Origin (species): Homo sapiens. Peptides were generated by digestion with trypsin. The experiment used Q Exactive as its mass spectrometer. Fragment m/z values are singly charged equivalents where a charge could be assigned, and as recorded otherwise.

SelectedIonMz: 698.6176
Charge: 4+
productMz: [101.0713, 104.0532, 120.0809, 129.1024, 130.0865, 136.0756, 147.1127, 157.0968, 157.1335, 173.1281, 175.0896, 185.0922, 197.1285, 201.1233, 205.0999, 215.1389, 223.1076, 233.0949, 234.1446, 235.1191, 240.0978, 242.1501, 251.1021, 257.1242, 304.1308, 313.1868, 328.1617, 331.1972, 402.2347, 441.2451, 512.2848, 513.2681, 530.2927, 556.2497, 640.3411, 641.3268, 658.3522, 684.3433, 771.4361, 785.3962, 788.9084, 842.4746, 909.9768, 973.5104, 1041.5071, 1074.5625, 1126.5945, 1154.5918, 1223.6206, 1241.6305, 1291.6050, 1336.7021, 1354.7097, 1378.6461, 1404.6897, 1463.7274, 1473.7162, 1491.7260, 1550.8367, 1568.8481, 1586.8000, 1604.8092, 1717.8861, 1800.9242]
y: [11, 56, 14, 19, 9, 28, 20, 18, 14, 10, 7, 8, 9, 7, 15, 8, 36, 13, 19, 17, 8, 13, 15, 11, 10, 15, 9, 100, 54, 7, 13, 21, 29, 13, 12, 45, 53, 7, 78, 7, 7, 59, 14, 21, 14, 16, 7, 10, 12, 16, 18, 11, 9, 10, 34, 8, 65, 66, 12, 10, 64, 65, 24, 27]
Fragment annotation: y1 at 147.1127, y2 at 234.1446, y3 at 331.1972, y4 at 402.2347, y5 at 530.2927, y6 at 658.3522, y7 at 771.4361, y8 at 842.4746, y9 at 973.5104, y10 at 1074.5625, b2 at 251.1021, b5 at 556.2497, b6 at 684.3433, b9 at 1041.5071, b11 at 1291.6050, b12 at 1404.6897, b13 at 1491.7260, b14 at 1604.8092, b15 at 1717.8861, b16++ at 909.9768, y1-H2O at 129.1024, y1-NH3 at 130.0865, y3-H2O at 313.1868, y3-H2O++ at 157.0968, y5-H2O at 512.2848, y5-NH3 at 513.2681, y6-H2O at 640.3411, y6-NH3 at 641.3268, b2-H2O at 233.0949, b13-H2O at 1473.7162, b14-H2O at 1586.8000, b16-H2O at 1800.9242, a2 at 223.1076, a13 at 1463.7274, IS-CO internal at 173.1281, PS internal at 185.0922, IT-H2O internal at 197.1285, IS internal at 201.1233, IT internal at 215.1389, PH internal at 235.1191, IQ internal at 242.1501, QQ internal at 257.1242, TMA internal at 304.1308, QQA internal at 328.1617, AIQQ internal at 441.2451, immonium Q at 101.0713, immonium M at 104.0532, immonium Y at 136.0756
Proposed peptide: SYPHAKPPYSYISLITMAIQQAPSK (99%)
Mods: none; Chemical formula: C129H199N31O36S; Bonds covered: 18 of 24; Protein: Hepatocyte nuclear factor 3-alpha (FOXA1, P55317); Taxon: Homo sapiens; Observed mass: 2790.441 Da